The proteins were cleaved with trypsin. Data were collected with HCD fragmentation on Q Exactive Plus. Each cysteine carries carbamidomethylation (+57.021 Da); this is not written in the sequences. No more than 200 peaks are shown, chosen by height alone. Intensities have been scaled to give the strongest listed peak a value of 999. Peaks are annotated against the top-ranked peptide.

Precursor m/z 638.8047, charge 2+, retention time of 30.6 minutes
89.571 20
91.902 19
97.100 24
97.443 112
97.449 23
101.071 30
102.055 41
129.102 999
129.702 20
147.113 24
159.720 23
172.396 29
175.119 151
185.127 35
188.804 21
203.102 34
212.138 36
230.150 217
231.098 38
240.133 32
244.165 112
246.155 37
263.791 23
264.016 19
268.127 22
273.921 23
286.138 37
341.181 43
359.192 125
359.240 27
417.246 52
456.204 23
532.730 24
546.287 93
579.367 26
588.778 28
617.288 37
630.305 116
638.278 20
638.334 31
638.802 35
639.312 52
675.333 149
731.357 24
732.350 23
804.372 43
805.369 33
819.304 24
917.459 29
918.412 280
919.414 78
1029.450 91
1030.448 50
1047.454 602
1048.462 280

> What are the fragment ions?
ion	m/z
y1	175.12
y3	417.25
y4	546.29
y5	675.33
y6	804.37
y7	918.41
y8	1047.45
b2	230.15
b3	359.19
y8-H2O	1029.45
b2-H2O	212.14
b3-H2O	341.18
b4-NH3	456.20
p^2	638.80
imm E	102.06
y6+i	805.37
y7+i	919.41
y8-H2O+i	1030.45
y8+i	1048.46

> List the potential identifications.
TKENEEELER (99%)